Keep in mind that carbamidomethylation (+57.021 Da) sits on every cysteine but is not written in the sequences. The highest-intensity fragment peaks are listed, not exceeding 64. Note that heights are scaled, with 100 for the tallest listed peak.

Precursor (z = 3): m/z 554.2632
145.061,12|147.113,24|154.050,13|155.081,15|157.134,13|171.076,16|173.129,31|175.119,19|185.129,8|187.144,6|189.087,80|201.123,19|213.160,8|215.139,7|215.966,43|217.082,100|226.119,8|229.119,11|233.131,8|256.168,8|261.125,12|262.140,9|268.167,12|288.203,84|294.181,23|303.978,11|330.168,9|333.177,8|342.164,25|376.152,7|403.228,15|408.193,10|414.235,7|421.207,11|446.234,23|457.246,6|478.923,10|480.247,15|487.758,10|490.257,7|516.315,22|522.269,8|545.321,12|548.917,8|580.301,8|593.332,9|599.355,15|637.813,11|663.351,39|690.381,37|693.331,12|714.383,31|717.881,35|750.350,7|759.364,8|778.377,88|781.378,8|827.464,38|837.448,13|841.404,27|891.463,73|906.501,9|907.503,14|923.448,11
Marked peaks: 147.11 y1 +K | 262.14 y2 +D | 333.18 y3 +A | 480.25 y4 +F | 593.33 y5 +L | 690.38 y6 +P | 837.45 y7 +F | 487.76 y8²⁺ +H | 580.30 y10²⁺ +GQ | 637.81 y11²⁺ +D | 145.06 b2 +SG | 693.33 y12-NH3²⁺ | 750.35 y13-NH3²⁺ | 778.38 y14-H2O²⁺
Candidate sequences: {"SGNQDGQHFPLFADK": "near certain, 99%"}
Mods: none | Chemical formula: C73H105N21O24 | Mass error: +2.2 ppm | Matched intensity: 20% | Cleavages seen: 11 of 14 | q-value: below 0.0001 | Organism: Bos taurus | Order not shown by the fragments: S1-G2, N3-Q4, G6-Q7

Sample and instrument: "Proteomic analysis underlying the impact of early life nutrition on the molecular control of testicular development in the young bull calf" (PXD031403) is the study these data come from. Species of origin: Bos taurus. Sample conditions: material: testes parenchyma. Peptides were generated by digestion with trypsin. Fragmentation by HCD; spectra measured on Q Exactive.